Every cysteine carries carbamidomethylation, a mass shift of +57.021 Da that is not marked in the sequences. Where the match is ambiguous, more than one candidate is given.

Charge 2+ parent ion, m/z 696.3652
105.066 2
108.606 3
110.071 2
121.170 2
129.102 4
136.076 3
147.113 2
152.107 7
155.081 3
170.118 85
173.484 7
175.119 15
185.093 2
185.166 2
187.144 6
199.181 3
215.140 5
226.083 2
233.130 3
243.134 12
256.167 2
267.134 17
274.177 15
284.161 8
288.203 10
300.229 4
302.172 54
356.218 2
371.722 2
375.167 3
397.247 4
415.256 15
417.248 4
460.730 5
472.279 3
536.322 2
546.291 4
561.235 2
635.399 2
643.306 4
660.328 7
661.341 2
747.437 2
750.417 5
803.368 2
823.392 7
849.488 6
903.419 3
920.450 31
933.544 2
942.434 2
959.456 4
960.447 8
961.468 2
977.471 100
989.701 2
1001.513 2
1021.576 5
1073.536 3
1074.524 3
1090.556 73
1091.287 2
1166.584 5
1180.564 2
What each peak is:
ion	m/z
y1+ +R	175.119
y2+ +L	288.203
y3+ +E	417.248
y4+ +E	546.291
y5+ +N	660.328
y6+ +Y	823.392
y7+ +P	920.450
y7++	460.730
y8+ +G	977.471
y9+ +L	1090.556
b2+ +SK(+86.04)	302.172
b3+ +L	415.256
b4+ +G	472.279
y5-NH3+	643.306
y7-NH3+	903.419
y8-H2O+	959.456
y8-NH3+	960.447
y9-NH3+	1073.536
b2-H2O+	284.161
b3-H2O+	397.247
a2+	274.177
int(GP)	155.081
int(EL-CO)	215.140
int(EL)	243.134
int(PYN)	375.167
immonium Y	136.076
Possible identities:
* SK(+86.04)LGPYNEELR, 0.90
Error: +4.7 ppm
Share of listed intensity explained: 66%
Protein's organism: Mus musculus
Neutral mass: 1390.716 Da
Stretches of unproven order: S1-K2

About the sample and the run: The sample was obtained from Mus musculus. The study examines how lactate accumulating during the ischemia stage of ischemic stroke affects brain injury through protein lysine lactylation. Label-free proteome and lactylproteome profiling compared mouse ischemic cortex from sham mice, mice after 6 h ischemia, and mice after 1.5 h ischemia plus 24 h reperfusion, with three replicates per group. Proteolysis: trypsin. Instrument = Q Exactive Plus; fragmentation = HCD.